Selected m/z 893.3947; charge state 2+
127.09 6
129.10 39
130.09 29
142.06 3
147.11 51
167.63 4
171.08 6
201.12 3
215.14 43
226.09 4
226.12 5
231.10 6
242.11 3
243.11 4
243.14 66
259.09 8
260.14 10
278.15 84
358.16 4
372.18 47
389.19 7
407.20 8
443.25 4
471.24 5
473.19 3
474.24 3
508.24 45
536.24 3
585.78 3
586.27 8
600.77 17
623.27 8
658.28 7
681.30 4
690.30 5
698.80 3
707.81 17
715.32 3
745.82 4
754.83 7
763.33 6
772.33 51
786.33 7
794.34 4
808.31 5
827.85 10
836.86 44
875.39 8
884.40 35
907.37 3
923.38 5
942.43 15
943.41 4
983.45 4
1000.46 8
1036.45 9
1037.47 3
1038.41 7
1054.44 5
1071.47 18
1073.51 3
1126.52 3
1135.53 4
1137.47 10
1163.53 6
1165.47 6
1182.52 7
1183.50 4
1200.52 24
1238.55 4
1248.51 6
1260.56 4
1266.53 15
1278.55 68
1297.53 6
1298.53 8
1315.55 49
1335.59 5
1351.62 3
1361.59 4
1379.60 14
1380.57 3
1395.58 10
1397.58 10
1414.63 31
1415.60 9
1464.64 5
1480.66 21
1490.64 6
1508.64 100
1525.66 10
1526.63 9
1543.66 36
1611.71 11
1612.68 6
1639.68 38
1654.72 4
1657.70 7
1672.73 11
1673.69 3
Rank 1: IEEVDEERYDTEMK (prob. 90%)
Mods: none
Formula: C74H116N18O31S
Bond coverage: 13 of 13
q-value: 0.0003
Protein's organism: Pogona vitticeps
Measured neutral mass: 1784.775 Da
Explained peaks:
y1-H2O	129.10
y1-NH3	130.09
y1	147.11
a2	215.14
internal-TE	231.10
b2	243.14
internal-EE	259.09
y2-H2O	260.14
y2	278.15
internal-EEV	358.16
b3	372.18
y3-H2O	389.19
y3	407.20
b4	471.24
internal-EEVD	473.19
y4	508.24
y8²⁺	536.24
b5	586.27
y9²⁺	600.77
y5	623.27
y10²⁺	658.28
b11-H2O²⁺	681.30
b11²⁺	690.30
y11-H2O²⁺	698.80
y11²⁺	707.81
b6	715.32
b12-H2O²⁺	745.82
b12²⁺	754.83
y12-H2O²⁺	763.33
y12²⁺	772.33
y6	786.33
y13-H2O²⁺	827.85
y13²⁺	836.86
p-H2O²⁺	884.40
y7	942.43
b8	1000.46
y8-NH3	1054.44
y8	1071.47
a9	1135.53
b9	1163.53
y9-H2O	1182.52
y9-NH3	1183.50
y9	1200.52
b10	1278.55
y10-H2O	1297.53
y10-NH3	1298.53
y10	1315.55
b11-H2O	1361.59
b11	1379.60
y11-NH3	1397.58
y11	1414.63
b12-H2O	1490.64
b12	1508.64
y12-H2O	1525.66
y12-NH3	1526.63
y12	1543.66
b13	1639.68

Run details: Organisms in this study: Anolis carolinensis and Pogona vitticeps. The sample: material: back skin. Protease for the digest: trypsin. Instrument used: Orbitrap Exploris 480. Fragmentation used: HCD.